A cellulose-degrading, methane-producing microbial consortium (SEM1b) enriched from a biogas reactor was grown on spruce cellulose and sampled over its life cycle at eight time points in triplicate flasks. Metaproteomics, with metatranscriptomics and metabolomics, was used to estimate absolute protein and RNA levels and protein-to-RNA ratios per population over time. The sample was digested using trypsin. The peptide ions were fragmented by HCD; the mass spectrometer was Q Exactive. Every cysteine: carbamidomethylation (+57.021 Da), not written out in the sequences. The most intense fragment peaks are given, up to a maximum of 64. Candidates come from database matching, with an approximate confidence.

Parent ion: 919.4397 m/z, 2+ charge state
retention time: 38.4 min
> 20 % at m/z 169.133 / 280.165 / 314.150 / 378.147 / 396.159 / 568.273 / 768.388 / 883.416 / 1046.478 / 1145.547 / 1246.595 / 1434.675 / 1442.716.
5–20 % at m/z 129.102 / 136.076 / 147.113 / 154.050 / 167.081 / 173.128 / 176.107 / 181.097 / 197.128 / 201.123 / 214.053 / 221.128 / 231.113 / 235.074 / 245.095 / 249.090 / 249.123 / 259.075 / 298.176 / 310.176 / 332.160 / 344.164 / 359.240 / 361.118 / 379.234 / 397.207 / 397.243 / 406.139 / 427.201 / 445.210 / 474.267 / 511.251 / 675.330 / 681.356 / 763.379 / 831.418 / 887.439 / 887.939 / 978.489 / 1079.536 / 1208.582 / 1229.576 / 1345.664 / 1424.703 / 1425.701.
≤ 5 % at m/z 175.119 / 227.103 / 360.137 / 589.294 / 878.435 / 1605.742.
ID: FTM(ox)PVTVYDSLGNSYK, 99%
Elemental formula: C83H124N18O27S
Precursor mass error: +2.4 ppm
Intensity explained: 78%
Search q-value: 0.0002
Assignments:
* 129.102 = y1-H2O
* 136.076 = Imm-Y
* 147.113 = y1
* 169.133 = PV-CO internal
* 173.128 = VT-CO internal
* 197.128 = PV internal
* 201.123 = VT internal
* 221.128 = a2
* 231.113 = b2-H2O
* 245.095 = M(ox)P internal
* 249.090 = TM(ox) internal
* 249.123 = b2
* 280.165 = PVT-H2O internal
* 298.176 = PVT internal
* 310.176 = y2
* 332.160 = b3-CH4SO
* 344.164 = M(ox)PV internal
* 378.147 = b3-H2O
* 396.159 = b3
* 397.207 = y3
* 397.243 = PVTV internal
* 445.210 = TM(ox)PV internal
* 511.251 = y4
* 568.273 = y5
* 675.330 = PVTVYD internal
* 681.356 = y6
* 768.388 = y7
* 883.416 = y8
* 887.439 = parent-CH4SO++
* 887.939 = parent-CH4SO++ iso1
* 1046.478 = y9
* 1145.547 = y10
* 1229.576 = y11-NH3
* 1246.595 = y11
* 1345.664 = y12
* 1424.703 = y13-H2O
* 1425.701 = y13-NH3
* 1442.716 = y13